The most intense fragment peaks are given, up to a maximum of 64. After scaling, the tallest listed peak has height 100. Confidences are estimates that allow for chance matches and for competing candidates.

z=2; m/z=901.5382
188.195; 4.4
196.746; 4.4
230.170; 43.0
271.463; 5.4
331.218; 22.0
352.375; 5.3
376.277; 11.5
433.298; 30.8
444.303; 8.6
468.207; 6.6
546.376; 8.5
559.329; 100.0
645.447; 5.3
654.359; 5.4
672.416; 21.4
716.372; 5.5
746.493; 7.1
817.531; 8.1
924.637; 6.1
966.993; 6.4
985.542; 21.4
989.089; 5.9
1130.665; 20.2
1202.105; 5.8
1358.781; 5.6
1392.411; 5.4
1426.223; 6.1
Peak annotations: 376.277 = y1 +K[+229.1629] | 433.298 = y2 +G | 546.376 = y3 +I | 645.447 = y4 +V | 746.493 = y5 +T | 817.531 = y6 +A | 1130.665 = y9 +PTD | 1358.781 = y11 +DL | 331.218 = b1 +[+229.1629]-T | 444.303 = b2 +I | 559.329 = b3 +D | 672.416 = b4 +L | 985.542 = b7 +PTD | 230.170 = whole tag
Peptide: [+229.1629]-TIDLPTDATVIGK[+229.1629]
Match probability: 99%
Lower-ranked matches: nothing close
Calculated mass: 1801.0603 Da | Intensity explained: 81% | Bond coverage: 10 of 12 | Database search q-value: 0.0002 | Source protein: C2 domain-containing protein 5 (C2CD5, Q86YS7) | Measured neutral mass: 1801.062 Da | Stretches of unproven order: P5-D7

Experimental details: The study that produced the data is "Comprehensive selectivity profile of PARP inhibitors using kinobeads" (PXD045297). This one is from Homo sapiens. Sample conditions: material: lysate mix of HEK293, K-562, HepG2 cells and placenta; method: kinobeads pull-down, TMT labelled. The digestion used trypsin.